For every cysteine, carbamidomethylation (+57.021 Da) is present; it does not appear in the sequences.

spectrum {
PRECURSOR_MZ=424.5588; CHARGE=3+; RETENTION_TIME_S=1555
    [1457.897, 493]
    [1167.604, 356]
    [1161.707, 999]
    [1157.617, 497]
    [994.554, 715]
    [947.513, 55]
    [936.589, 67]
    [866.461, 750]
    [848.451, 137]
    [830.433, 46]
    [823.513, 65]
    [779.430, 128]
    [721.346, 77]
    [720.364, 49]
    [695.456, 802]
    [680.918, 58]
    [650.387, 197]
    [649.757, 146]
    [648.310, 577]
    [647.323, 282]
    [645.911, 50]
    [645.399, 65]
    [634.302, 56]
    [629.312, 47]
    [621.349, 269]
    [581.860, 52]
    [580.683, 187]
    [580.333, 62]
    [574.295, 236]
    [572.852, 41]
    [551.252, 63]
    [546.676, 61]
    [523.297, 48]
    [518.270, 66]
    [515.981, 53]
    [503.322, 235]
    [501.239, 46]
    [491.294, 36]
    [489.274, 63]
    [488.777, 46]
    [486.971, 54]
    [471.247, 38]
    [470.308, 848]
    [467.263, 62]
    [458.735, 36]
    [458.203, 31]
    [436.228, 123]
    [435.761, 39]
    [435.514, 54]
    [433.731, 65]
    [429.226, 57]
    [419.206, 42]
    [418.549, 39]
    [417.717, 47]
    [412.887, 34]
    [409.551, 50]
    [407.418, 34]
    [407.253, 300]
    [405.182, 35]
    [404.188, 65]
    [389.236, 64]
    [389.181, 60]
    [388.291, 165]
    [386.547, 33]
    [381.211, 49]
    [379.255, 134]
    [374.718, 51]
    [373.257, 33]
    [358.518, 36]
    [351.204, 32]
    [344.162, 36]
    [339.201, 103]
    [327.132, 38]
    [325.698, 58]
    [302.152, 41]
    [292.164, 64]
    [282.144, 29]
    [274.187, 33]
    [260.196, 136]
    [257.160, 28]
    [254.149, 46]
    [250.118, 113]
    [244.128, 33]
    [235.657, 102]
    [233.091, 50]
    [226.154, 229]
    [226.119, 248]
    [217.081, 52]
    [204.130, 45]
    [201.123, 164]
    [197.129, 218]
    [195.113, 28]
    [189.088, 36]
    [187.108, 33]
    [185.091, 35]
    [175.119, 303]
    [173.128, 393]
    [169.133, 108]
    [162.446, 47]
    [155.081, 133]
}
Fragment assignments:
260.20,y2 +LK
388.29,y3 +K
503.32,y4 +D
650.39,y5 +F
325.70,y5(2+)
779.43,y6 +E
866.46,y7 +S
433.73,y7(2+)
994.55,y8 +K
1157.62,y9 +Y
386.55,y9(3+)
381.21,y6-18(2+)
848.45,y7-18
488.78,y8-18(2+)
389.18,b3-17
250.12,a2
Peptide call: NYKSEFDKLK
Chance of being right: 99%
Modifications: none
Molecular formula: C58H90N14O18
Intensity explained: 24%
Order not fixed by the main ion series: L9-K10

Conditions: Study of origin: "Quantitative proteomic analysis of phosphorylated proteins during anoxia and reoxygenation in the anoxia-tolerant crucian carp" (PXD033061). The sample material stems from Carassius carassius. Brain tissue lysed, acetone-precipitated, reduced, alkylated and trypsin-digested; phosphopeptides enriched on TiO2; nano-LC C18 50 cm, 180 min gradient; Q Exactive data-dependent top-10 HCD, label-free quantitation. The sample: material: brain; extract: phosphopeptides (TiO2 enrichment). Proteins were digested with trypsin. Analysis was carried out on Q Exactive.